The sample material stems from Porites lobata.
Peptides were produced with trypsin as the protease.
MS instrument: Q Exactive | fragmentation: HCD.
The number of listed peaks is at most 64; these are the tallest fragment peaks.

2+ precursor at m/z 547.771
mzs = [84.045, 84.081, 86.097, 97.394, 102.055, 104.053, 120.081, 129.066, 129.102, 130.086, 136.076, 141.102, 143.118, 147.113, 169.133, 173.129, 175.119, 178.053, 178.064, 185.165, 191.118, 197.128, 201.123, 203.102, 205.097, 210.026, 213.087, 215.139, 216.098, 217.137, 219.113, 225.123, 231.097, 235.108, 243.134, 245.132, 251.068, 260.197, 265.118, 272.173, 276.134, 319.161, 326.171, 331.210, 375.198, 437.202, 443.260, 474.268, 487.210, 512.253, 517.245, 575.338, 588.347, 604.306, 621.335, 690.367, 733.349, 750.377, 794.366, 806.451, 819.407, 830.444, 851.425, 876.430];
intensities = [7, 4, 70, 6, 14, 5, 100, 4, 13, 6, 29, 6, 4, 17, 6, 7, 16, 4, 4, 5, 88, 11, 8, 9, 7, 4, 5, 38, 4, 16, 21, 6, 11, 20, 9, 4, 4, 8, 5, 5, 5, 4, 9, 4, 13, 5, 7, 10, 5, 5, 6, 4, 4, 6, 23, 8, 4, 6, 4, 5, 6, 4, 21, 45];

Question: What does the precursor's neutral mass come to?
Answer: In daltons, 1093.527, from (m/z − 1.00728) × 2.

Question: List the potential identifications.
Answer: AFGEDSDIIK (secure, 99%)

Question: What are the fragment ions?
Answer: 147.113 y1+; 260.197 y2+; 575.338 y5+; 690.367 y6+; 819.407 y7+; 876.430 y8+; 512.253 y9++; 219.113 b2+; 276.134 b3+; 129.102 y1-H2O+; 130.086 y1-NH3+; 191.118 a2+; 205.097 int(FG); 84.045 immonium E-H2O; 84.081 immonium K-NH3; 86.097 immonium L/I; 102.055 immonium E; 120.081 immonium F

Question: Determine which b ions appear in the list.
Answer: b2 and b3.

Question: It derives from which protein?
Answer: Aspartate aminotransferase (PLOB_00025903, A0ABN8RS65), residues 144 to 153.

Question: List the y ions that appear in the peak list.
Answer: y1, y2, y5, y6, y7, y8 and y9.